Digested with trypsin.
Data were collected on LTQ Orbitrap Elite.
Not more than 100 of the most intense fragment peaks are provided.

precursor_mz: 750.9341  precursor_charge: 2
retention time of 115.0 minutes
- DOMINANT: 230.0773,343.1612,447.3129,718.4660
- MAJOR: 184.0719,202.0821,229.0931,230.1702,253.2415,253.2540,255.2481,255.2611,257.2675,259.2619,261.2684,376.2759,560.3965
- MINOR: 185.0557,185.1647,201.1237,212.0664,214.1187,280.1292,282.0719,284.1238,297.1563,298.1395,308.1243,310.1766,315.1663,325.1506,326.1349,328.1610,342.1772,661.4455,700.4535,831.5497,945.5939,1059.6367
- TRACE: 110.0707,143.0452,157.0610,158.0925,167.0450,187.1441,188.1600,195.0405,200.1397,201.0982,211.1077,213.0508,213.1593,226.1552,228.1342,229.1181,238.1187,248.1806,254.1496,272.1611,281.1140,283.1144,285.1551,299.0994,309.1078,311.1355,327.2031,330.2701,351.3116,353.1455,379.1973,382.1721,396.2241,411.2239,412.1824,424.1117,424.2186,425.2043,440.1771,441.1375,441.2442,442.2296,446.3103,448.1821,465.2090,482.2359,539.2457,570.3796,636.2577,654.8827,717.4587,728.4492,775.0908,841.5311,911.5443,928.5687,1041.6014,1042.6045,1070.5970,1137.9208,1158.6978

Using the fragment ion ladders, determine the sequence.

The precursor sits at m/z 750.9341 with charge 2+, so the neutral mass is 1499.854 Da.

y ions in order from the C-terminus, measured from water plus a proton (19.018):
y1 376.2759: +357.2581 = K(+229.16)
y2 447.3129: +71.0370 = A
y3 560.3965: +113.0836 = L/I
y4 661.4455: +101.0490 = T
y5 718.4660: +57.0205 = G
y6 831.5497: +113.0837 = L/I
y7 945.5939: +114.0442 = N
y8 1059.6367: +114.0428 = N
y9 1158.6978: +99.0611 = V
Final y -> MH+: 342.16 = a gap that fits R + W (order open)

The b ladder begins at 1.007 (a proton) and is read from the N-terminus:
b2 230.0773: +229.0700 = a gap that fits D + N (order open)
b3 343.1612: +113.0839 = L/I
b4 442.2296: +99.0684 = V

These singly charged ions give only part of the sequence: <229.0700>LVNNLGTLAK[TMT6plex]. Leu and Ile weigh the same, so both are written L.

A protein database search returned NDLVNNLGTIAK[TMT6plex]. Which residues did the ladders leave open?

229.0700 = ND (calculated 229.070)
The peptide's calculated mass is 1499.851 Da.

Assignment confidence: 99%
Peak labels: 185.1647 = internal-LV-CO | 200.1397 = internal-NL-CO | 201.0982 = internal-NN-CO | 201.1237 = internal-DL-CO | 202.0821 = a(2) | 212.0664 = b(2)-H2O | 213.0508 = b(2)-NH3 | 213.1593 = internal-LV | 214.1187 = internal-VN | 228.1342 = internal-NL | 229.0931 = internal-NN | 229.1181 = internal-DL | 230.0773 = b(2) | 230.1702 = cleaved tag | 254.1496 = internal-LGT-H2O | 272.1611 = internal-LGT | 285.1551 = internal-NLG | 315.1663 = a(3) | 325.1506 = b(3)-H2O | 326.1349 = b(3)-NH3 | 327.2031 = internal-LVN | 328.1610 = internal-VNN | 342.1772 = internal-NNL | 343.1612 = b(3) | 376.2759 = y(1) | 424.2186 = b(4)-H2O | 425.2043 = b(4)-NH3 | 441.2442 = internal-LVNN | 442.2296 = b(4) | 447.3129 = y(2) | 539.2457 = b(5)-NH3 | 560.3965 = y(3) | 661.4455 = y(4) | 700.4535 = y(5)-H2O | 718.4660 = y(5) | 831.5497 = y(6) | 928.5687 = y(7)-NH3 | 945.5939 = y(7) | 1042.6045 = y(8)-NH3 | 1059.6367 = y(8) | 1158.6978 = y(9)